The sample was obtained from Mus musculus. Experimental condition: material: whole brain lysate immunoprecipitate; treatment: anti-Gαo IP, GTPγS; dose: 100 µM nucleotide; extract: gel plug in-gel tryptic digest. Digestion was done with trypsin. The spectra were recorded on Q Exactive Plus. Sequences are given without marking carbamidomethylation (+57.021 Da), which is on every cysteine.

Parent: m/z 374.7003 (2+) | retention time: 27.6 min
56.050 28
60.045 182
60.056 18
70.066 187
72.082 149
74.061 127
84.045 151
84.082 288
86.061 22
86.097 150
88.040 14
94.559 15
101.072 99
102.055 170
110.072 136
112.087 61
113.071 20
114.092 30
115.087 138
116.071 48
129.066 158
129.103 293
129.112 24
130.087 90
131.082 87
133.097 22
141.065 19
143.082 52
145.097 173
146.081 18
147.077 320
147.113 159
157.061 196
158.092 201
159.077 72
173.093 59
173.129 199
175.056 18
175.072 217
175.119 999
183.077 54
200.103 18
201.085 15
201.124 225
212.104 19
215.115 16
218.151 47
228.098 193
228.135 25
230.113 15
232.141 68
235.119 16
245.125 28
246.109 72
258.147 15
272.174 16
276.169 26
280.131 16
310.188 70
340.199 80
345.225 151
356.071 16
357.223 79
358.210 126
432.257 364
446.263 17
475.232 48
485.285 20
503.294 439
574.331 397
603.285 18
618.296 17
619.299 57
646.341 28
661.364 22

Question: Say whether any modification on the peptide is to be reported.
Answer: None to report.

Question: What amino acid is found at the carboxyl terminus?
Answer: Arginine, written R.

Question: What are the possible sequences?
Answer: SSAASLGR, very high

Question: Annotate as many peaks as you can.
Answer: {"a1": 60.045, "imm L/I": 86.097, "imm R-NH3": 112.087, "AA-CO internal": 115.087, "SA-CO internal": 131.082, "SA-H2O internal": 141.065, "AA internal": 143.082, "a2": 147.077, "b2-H2O": 157.061, "y1-NH3": 158.092, "SA internal": 159.077, "SL-CO internal": 173.129, "b2": 175.072, "y1": 175.119, "SL internal": 201.124, "SAA-H2O internal": 212.104, "y2-NH3": 215.115, "b3-H2O": 228.098, "SAA internal": 230.113, "y2": 232.141, "b3": 246.109, "SLG internal": 258.147, "y3": 345.225, "y4": 432.257, "y5-H2O": 485.285, "y5": 503.294, "y6": 574.331, "y7": 661.364}

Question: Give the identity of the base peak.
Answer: That's y1 at m/z 175.119, in other words the last residue (R), charge 1+.

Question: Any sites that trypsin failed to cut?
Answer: Missed cleavages: none.

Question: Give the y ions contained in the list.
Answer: y1, y2, y3, y4, y5, y6 and y7.

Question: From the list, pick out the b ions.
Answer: b2 and b3.